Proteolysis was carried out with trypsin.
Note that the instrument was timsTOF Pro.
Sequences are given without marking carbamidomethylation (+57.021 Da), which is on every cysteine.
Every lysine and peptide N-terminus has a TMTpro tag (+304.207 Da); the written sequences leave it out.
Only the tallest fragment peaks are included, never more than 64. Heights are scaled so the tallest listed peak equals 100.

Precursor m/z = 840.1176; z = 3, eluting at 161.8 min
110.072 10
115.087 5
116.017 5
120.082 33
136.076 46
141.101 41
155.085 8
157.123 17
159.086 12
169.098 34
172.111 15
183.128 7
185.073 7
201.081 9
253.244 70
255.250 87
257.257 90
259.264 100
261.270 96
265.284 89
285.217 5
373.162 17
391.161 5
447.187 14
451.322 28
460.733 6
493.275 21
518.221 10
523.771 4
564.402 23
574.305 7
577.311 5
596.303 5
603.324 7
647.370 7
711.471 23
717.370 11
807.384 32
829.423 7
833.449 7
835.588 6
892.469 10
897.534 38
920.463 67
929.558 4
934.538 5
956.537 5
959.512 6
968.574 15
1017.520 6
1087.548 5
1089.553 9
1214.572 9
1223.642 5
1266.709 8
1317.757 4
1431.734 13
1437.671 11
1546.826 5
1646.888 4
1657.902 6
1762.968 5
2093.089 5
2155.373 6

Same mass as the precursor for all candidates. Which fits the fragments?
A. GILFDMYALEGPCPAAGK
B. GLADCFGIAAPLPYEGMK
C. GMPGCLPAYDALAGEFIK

The answer is C.

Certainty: high, 99%
Peak assignments: {"imm F": 120.082, "imm Y": 136.076, "int(PAYD)": 447.187, "y1": 451.322, "b2": 493.275, "int(PAYDA)": 518.221, "y2": 564.402, "y3": 711.471, "b5": 807.384, "a6": 892.469, "y5": 897.534, "b6": 920.463, "y6": 968.574, "b7": 1017.520, "b11": 1437.671}